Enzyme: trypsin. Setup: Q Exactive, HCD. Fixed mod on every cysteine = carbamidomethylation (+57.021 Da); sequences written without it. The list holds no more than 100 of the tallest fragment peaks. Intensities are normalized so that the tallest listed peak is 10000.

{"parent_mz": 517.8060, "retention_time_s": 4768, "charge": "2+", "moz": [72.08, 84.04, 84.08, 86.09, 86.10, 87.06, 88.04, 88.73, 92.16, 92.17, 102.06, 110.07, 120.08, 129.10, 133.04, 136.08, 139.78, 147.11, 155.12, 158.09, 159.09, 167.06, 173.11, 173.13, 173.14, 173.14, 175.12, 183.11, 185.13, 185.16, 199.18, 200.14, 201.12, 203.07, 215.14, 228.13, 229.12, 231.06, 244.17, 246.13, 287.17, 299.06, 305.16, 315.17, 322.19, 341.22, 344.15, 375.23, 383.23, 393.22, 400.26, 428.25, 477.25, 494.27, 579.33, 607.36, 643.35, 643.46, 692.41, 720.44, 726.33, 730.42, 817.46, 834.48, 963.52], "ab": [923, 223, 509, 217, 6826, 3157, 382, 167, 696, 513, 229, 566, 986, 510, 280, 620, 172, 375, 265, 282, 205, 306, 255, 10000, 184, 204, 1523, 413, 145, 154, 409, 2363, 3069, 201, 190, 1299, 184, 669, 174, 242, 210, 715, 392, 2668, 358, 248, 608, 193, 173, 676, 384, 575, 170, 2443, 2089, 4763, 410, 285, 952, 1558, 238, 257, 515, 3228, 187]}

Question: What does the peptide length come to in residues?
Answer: 9 residues long.

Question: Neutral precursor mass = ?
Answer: 1033.597 Da. Working: subtract the proton mass 1.00728 from the m/z, then multiply by 2.

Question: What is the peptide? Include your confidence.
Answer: SLNILTAFR [confident]

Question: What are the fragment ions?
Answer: 175.12: y(1); 322.19: y(2); 393.22: y(3); 494.27: y(4); 607.36: y(5); 720.44: y(6); 834.48: y(7); 201.12: b(2); 315.17: b(3); 428.25: b(4); 158.09: y(1)-NH3; 305.16: y(2)-NH3; 477.25: y(4)-NH3; 817.46: y(7)-NH3; 183.11: b(2)-H2O; 173.13: a(2); 287.17: a(3); 400.26: a(4); 200.14: internal LN-CO; 215.14: internal LT; 228.13: internal LN; 341.22: internal LNI; 86.10: immonium L/I; 87.06: immonium N; 120.08: immonium F

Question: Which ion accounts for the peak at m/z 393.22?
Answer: It is y(3) at m/z 393.22: the last 3 residues (AFR), charge 1+.

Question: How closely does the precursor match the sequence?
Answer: Using the theoretical m/z of 517.8033, one obtains an error of +5.2 ppm.

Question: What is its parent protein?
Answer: Endoplasmic reticulum resident protein 29 (Erp29, P57759), residues 245 to 253.